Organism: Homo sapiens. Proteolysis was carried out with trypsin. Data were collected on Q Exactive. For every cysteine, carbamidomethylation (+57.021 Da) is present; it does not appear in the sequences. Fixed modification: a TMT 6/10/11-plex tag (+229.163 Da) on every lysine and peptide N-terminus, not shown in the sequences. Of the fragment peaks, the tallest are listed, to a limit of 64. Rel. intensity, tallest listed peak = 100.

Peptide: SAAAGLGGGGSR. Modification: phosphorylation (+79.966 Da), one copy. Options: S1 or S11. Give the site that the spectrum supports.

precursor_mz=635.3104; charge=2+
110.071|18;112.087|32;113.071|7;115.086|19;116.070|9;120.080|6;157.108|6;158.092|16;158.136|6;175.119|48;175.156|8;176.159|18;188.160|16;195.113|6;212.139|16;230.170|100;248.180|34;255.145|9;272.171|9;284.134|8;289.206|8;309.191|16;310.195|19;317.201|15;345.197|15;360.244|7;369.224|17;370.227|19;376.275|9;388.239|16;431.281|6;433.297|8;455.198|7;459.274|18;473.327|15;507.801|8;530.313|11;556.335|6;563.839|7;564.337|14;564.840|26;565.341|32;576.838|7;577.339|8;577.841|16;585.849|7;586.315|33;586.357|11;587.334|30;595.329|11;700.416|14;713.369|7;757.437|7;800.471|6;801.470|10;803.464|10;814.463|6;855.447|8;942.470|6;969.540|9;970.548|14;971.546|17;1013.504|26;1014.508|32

S11 carries the modification: SAAAGLGGGGS[+79.9663]R. The observation of b2 at 388.239, b3 at 459.274 and b5 at 587.334 is consistent with S11 and inconsistent with S1.

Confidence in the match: 0.99
Identified fragments: tag ion (230.17); y1 (175.12); immonium R-NH3 (112.09); b5 (587.33); b2-H2O (370.23); b3 (459.27); b2 (388.24); y1-NH3 (158.09); b1 (317.20); b6 (700.42); b4 (530.31); y11-H3PO4 (855.45); a1 (289.21); b7 (757.44); a2 (360.24); y9-H3PO4 (713.37); y1-H2O (157.11); a3 (431.28); b8 (814.46)